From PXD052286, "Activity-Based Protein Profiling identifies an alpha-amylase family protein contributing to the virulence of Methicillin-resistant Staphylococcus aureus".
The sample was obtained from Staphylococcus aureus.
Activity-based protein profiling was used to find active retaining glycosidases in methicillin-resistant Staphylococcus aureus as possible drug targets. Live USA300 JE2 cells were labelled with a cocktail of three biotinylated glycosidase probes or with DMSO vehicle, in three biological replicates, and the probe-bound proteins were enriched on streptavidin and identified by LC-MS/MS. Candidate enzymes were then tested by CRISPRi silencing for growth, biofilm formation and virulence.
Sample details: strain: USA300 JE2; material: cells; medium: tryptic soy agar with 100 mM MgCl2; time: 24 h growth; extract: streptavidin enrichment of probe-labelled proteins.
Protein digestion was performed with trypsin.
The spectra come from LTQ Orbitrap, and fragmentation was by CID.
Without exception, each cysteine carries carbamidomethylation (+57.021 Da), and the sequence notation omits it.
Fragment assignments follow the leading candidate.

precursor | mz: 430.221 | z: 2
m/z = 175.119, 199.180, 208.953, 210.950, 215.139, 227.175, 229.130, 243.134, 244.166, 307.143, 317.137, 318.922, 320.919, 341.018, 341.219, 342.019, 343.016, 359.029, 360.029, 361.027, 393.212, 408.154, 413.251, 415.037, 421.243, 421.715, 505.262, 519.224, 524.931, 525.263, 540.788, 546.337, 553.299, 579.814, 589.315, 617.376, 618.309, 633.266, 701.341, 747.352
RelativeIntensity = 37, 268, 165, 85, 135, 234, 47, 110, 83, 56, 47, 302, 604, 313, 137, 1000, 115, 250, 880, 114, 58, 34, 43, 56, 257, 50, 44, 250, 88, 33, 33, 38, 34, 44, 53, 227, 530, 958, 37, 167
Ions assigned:
a2: 199.18
b2: 227.18
y2: 307.14
y5++: 317.14
b3: 341.22
b4-NH3: 421.24
y4: 519.22
b5: 553.30
y5: 633.27
Peptide candidates:
1. LINPDCK, probability 70%
Precursor neutral mass: 858.427 Da